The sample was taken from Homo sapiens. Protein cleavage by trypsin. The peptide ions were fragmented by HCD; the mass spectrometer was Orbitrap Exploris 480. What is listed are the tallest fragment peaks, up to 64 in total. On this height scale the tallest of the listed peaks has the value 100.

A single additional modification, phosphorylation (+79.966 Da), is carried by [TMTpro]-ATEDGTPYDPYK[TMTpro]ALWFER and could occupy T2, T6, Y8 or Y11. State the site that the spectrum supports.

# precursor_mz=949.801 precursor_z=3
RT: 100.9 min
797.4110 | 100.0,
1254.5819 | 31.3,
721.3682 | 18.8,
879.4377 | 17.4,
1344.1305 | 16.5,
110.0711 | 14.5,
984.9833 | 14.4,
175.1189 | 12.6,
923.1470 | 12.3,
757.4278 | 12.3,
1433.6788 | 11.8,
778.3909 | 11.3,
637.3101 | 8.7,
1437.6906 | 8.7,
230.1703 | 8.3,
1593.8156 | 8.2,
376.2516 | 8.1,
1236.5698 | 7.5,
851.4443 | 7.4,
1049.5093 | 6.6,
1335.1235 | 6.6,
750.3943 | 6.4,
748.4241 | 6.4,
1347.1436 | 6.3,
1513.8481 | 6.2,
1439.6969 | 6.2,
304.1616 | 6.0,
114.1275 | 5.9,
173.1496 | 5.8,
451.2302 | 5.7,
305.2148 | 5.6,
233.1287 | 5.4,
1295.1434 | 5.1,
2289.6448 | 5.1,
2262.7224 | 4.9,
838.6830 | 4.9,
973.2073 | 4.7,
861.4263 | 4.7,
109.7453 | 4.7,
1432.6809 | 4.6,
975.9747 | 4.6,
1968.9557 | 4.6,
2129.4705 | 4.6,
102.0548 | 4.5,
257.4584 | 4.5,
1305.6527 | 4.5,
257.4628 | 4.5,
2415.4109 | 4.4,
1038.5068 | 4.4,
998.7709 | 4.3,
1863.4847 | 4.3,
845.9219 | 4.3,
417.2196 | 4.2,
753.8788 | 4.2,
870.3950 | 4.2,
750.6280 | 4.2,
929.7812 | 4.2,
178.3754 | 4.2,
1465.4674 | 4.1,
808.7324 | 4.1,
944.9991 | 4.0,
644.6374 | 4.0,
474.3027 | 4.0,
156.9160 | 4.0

Site = Y11; peptide = [TMTpro]-ATEDGTPYDPY[Phospho]K[TMTpro]ALWFER. Ion(s) y9++ at 797.4110, b9 at 1254.5819 and y9 at 1593.8156: match for Y11, no match for Y8. Supporting ion data: y9++ at 797.4110, b6 at 879.4377 and b9 at 1254.5819. Fit: Y11, not T6. ion(s): b4 at 721.3682, y9++ at 797.4110 and b9 at 1254.5819 | fits: Y11 | does not fit: T2.

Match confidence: 0.98
Ion assignments: immonium E (102.05), y1 (175.12), y2 (304.16), cleaved tag (305.21), b1 (376.25), y3 (451.23), y4 (637.31), b4 (721.37), y5 (750.39), b5 (778.39), y9++ (797.41), y10-H2O++ (845.92), a6 (851.44), b6-H2O (861.43), b6 (879.44), y12-H2O++ (975.97), y12++ (984.98), b13++ (1049.51), y17++ (1236.57), b9 (1254.58), y9 (1593.82), y12 (1968.96)